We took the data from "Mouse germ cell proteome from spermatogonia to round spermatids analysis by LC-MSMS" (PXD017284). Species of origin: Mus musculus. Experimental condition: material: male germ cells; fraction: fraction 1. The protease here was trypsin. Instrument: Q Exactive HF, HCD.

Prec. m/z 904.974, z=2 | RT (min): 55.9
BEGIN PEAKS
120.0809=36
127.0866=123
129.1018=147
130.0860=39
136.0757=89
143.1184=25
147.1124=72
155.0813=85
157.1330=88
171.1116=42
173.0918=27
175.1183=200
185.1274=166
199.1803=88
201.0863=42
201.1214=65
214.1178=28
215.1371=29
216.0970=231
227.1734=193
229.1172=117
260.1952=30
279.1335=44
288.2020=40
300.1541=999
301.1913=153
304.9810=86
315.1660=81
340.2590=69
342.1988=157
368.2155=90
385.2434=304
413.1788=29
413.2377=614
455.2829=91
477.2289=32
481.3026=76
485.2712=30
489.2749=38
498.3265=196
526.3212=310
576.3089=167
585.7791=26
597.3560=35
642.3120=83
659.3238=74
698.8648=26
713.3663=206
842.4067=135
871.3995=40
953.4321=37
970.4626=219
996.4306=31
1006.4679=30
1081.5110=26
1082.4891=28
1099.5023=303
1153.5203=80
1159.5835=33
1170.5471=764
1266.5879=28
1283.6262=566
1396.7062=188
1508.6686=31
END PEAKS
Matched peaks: a2 = 157.1330 | int AE-CO = 173.0918 | y1 = 175.1183 | b2 = 185.1274 | int LL-CO = 199.1803 | int AE = 201.0863 | int DL-CO = 201.1214 | int LL = 227.1734 | int DL = 229.1172 | y2 = 288.2020 | b3 = 300.1541 | int SNL = 315.1660 | int LLI = 340.2590 | int DLL = 342.1988 | a4 = 385.2434 | b4 = 413.2377 | int DLLI = 455.2829 | y8-NH3++ = 477.2289 | y4 = 489.2749 | a5 = 498.3265 | b5 = 526.3212 | y5 = 576.3089 | y10++ = 585.7791 | y11++ = 642.3120 | y12++ = 698.8648 | y6 = 713.3663 | y7 = 842.4067 | y8-NH3 = 953.4321 | y8 = 970.4626 | y9-NH3 = 1082.4891 | y9 = 1099.5023 | y10-NH3 = 1153.5203 | y10 = 1170.5471 | y11-NH3 = 1266.5879 | y11 = 1283.6262 | y12 = 1396.7062
Top hit: LADLLIAEQEHSSNLR (99%)
Mods: none
Calculated mass: 1807.9428 Da
Bond coverage: 13 of 15
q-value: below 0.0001
Protein match: Inactive serine/threonine-protein kinase TEX14 (Tex14, Q7M6U3)